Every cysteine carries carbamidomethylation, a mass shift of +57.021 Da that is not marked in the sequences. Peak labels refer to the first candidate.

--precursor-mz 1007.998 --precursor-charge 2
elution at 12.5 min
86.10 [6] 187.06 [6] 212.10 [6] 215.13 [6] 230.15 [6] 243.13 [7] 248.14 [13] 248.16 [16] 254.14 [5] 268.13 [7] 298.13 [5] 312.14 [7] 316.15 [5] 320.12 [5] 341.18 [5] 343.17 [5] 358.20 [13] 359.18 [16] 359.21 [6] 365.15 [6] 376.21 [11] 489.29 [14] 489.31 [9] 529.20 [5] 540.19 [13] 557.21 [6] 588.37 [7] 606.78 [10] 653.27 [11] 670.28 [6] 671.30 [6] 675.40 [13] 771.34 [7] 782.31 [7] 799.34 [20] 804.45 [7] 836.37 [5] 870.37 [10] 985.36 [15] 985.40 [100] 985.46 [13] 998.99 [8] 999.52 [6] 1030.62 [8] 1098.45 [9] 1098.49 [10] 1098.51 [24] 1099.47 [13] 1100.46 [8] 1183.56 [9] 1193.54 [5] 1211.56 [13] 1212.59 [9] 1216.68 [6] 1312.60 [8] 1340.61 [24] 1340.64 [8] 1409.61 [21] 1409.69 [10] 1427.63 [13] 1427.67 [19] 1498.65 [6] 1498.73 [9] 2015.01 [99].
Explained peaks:
248.16	y2 +TK
489.31	y4 +LQ
588.37	y5 +V
675.40	y6 +S
804.45	y7 +E
1030.62	y9 +LI
1216.68	y11 +AD
557.21	b4
799.34	b6 +LE
870.37	b7 +A
985.40	b8 +D
1098.49	b9 +L
1211.56	b10 +I
1340.61	b11 +E
1427.63	b12 +S
230.15	y2-H2O
540.19	b4-NH3
653.27	b5-NH3
782.31	b6-NH3
1193.54	b10-H2O
1409.61	b12-H2O
771.34	a6
998.99	precursor-H2O^2
2015.01	precursor
316.15	ESV internal
86.10	immonium L/I
Proposed sequence: [Gln->pyro-Glu]-QRCELEADLIESVLQTK
Reliability: 99%
Other contenders: none in contention
Modifications: cyclisation to pyroglutamate on the N-terminus | Chemical formula: C85H143N23O31S | Intensity explained: 57% | Bonds covered: 10 of 16 | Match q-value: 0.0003 | Order taken from the database: Q1-E4, L5-E6, L14-Q15, T16-K17

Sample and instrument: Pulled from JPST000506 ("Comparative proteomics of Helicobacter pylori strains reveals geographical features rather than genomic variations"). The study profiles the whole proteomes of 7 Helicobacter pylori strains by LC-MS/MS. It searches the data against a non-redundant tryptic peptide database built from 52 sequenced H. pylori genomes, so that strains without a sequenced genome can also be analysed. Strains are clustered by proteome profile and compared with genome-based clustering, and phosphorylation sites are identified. Sample conditions: organism: Helicobacter pylori. Proteins were digested with trypsin.